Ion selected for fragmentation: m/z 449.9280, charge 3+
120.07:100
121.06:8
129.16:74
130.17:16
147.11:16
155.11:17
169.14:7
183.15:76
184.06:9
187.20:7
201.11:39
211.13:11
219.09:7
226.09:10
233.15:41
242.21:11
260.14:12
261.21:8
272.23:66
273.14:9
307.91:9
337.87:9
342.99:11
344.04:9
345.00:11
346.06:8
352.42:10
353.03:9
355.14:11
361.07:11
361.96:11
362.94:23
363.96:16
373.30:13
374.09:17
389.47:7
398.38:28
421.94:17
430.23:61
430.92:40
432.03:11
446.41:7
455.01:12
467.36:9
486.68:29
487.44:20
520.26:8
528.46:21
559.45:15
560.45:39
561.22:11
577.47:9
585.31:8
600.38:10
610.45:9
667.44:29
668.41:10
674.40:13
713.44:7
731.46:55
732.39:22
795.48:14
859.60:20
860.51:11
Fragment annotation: y1 (147.11); y2 (260.14); y3 (373.30); y3 2+ (187.20); y4 (520.26); y5 (577.47); y7 (731.46); y8 (859.60); y8 2+ (430.23); y10 2+ (560.45); y1-H2O (129.16); y2-H2O (242.21); y5-H2O (559.45); b2-H2O (211.13); b5-NH3 (600.38); a2 (201.11); y6 2+ or b6 2+ (337.87); y6 or b6 (674.40); imm. F (120.07); y7 isotope (732.39); y8 isotope (860.51)
Candidates, best first: {"EVFIKGPGM(+15.99)ILK": 0.99}
Monoisotopic mass: 1346.7632 Da
Explained intensity: 44%
Cleavages seen: 8 of 11
From protein: Transcription activator effector binding (Ccel_3263, B8I0Z6)
Location: 123-134
Observed mass: 1346.762 Da
Order not fixed by the main ion series: E1-V2, F3-I4, G6-P7

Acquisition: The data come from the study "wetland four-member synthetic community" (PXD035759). The protease here was trypsin. Fragmentation was carried out by HCD, with LTQ Orbitrap Elite as the instrument. Low-resolution MS/MS; allow 0.5 m/z on fragment masses.